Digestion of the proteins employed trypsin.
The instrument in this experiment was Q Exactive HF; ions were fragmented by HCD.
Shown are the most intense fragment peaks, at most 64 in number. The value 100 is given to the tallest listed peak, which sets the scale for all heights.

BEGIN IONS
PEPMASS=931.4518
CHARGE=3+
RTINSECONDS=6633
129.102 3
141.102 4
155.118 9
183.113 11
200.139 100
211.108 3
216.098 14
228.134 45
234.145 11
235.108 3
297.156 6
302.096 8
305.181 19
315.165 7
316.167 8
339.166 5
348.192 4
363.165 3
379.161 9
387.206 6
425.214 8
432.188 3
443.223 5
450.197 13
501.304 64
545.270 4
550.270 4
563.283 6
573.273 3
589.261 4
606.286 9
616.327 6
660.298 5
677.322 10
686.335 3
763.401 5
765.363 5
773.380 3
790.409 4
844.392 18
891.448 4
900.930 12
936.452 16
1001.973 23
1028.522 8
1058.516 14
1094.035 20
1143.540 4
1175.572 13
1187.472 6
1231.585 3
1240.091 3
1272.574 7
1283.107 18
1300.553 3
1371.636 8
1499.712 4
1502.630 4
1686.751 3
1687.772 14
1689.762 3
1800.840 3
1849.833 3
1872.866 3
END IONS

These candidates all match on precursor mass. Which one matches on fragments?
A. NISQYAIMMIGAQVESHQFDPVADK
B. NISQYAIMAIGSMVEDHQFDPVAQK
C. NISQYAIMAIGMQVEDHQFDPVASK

Answer: C

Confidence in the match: confident
Assigned peaks:
y1-H2O	129.10
a2	200.14
b2-NH3	211.11
internal-SQ	216.10
b2	228.13
y2	234.15
internal-YA	235.11
b3-H2O	297.16
y3	305.18
b3	315.17
internal-AIM	316.17
internal-YAI	348.19
internal-QYA	363.17
internal-SQY	379.16
internal-AIMA	387.21
b4-H2O	425.21
b4	443.22
internal-SQYA	450.20
y5	501.30
b5-NH3	589.26
b5	606.29
y6	616.33
b6-NH3	660.30
b6	677.32
y12++	686.34
y7	763.40
b7-NH3	773.38
b7	790.41
y15++	844.39
y8	891.45
y16++	900.93
y17++	936.45
y18++	1001.97
y9	1028.52
y19++	1058.52
y20++	1094.04
y10	1143.54
y21++	1175.57
y11	1272.57
y23++	1283.11
y12	1371.64
y13	1499.71
y15	1687.77
y16	1800.84